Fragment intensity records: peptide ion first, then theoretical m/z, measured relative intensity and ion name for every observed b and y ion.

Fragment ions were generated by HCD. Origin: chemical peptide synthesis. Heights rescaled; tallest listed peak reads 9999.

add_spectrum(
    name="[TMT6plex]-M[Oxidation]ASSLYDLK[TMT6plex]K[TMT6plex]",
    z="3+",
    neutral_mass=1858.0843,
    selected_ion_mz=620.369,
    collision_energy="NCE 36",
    masses=[367.2704,376.2757,377.2056,423.8125,448.2427,481.3260,535.2748,562.8576,619.3997,622.3068,662.9156,706.4317,733.5336,735.3909,741.9503,846.6177,898.4542,961.6447,1013.4811,1124.7080,1324.8241],
    heights=[400,1600,500,9999,200,800,200,800,600,200,1300,1300,400,300,3401,500,100,500,700,500,200],
    assignment=["y2++","y1","b1","y3++","b2","y4++","b3","y5++","y6++","b4","y7++","y8++","y2","b5","y9++","y3","b6","y4","b7","y5","y7"]
)

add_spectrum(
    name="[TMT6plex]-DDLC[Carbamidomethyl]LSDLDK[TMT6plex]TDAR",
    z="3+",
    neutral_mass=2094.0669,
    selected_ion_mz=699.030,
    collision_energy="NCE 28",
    masses=[175.1190,246.1561,345.1971,410.2479,460.2241,462.2307,467.7614,524.3034,573.3082,733.3388,818.4323,846.4229,875.9458,925.4663,933.4549,960.9849,1048.4818,1276.5929],
    heights=[600,9999,400,1899,1100,100,100,2099,400,300,400,100,100,2700,100,200,500,200],
    assignment=["y1","y2","b1","y5++","b2","y4","y6++","y7++","b3","b4","y12++","b5","y13++","b12++","b6","b13++","b7","b9"]
)

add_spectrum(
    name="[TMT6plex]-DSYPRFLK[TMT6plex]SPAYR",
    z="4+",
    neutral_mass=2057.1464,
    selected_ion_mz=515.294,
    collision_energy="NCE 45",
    masses=[175.1190,253.6397,338.1823,345.1971,409.2194,424.7268,432.2292,475.7847,488.6277,489.2904,498.2610,506.2722,518.3011,532.3267,550.6520,554.8030,571.9928,574.3311,593.3042,595.2925,605.8609,628.6855,692.3453,733.4320],
    heights=[9999,300,800,7997,700,1600,8398,1400,500,600,200,3000,1500,1899,300,400,1800,800,2400,5698,2400,700,200,300],
    assignment=["y1","y4++","y2","b1","y3","b5++","b2","y6++","y10+++","b8+++","b6++","y4","b9+++","y7++","b10+++","b7++","y12+++","b11+++","y5","b3","y8++","b12+++","b4","b8++"]
)

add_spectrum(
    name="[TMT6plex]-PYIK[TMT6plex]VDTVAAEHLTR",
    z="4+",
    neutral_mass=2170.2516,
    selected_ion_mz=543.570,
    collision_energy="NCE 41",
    masses=[175.1190,263.6584,276.1666,328.1797,363.6983,389.2507,399.2169,480.8178,490.2863,526.3096,530.3520,587.8654,603.3704,638.3893,655.3522,687.9235,723.4421,726.3893,758.9606,797.4265,823.4819,896.4948,997.5425],
    heights=[7001,2500,1700,100,300,3401,400,5800,2500,3999,1200,9999,800,4299,1400,1899,1700,1999,700,2199,400,200,200],
    assignment=["y1","y4++","y2","y5++","y6++","y3","y7++","b4++","b2","y4","b5++","b6++","b3","b7++","y5","b8++","b9++","y6","b10++","y7","b11++","y8","y9"]
)

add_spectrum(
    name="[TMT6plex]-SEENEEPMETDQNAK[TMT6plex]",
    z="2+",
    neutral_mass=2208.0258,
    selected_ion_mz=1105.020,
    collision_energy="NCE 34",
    masses=[317.2022,376.2757,446.2448,447.3128,561.3558,575.2874,631.8160,804.4413,818.3729,905.4890,947.4155,1034.5316,1044.4683,1165.5720,1175.5088,1262.6249,1304.5514,1391.6674,1405.5990,1520.6260,1634.7529,1648.6846,1763.7955],
    heights=[1800,4899,3100,3300,2300,3401,300,1400,5000,2700,9999,1200,600,400,800,5698,1200,800,200,1600,200,100,200],
    assignment=["b1","y1","b2","y2","y3","b3","y9++","y5","b5","y6","b6","y7","b7","y8","b8","y9","b9","y10","b10","b11","y12","b12","y13"]
)

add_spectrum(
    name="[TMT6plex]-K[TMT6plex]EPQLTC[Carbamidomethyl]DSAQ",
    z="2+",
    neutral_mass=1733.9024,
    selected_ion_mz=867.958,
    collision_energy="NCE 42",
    masses=[147.0764,218.1135,527.8367,578.3605,587.4281,658.3759,715.8893,716.4707,759.4053,794.9239,813.5234,941.5820,1054.6661,1155.7137,1430.7714],
    heights=[6853,2036,7404,3887,7960,1111,9999,5556,1111,370,555,4443,1482,370,370],
    assignment=["y1","y2","b5++","b6++","b1","b7++","b8++","b2","b9++","b10++","b3","b4","b5","b6","b8"]
)

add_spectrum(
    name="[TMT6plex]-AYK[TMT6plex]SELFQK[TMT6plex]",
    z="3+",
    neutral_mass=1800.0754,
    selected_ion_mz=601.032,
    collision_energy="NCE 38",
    masses=[301.2073,326.2050,376.2757,411.2679,454.7839,464.2707,504.3343,519.3052,575.8472,649.3815,651.4027,669.4133,713.4108,750.9449,764.4868,893.5294,980.5614,1037.6031,1150.6873,1297.7556],
    heights=[3964,172,5864,1897,1379,1379,3964,9999,4655,2413,3620,1207,1897,2069,1897,690,1034,517,345,172],
    assignment=["b1","y3++","y1","b3++","b4++","b2","y2","b5++","b6++","b7++","y3","y7++","b8++","y8++","y4","y5","y6","b5","b6","b7"]
)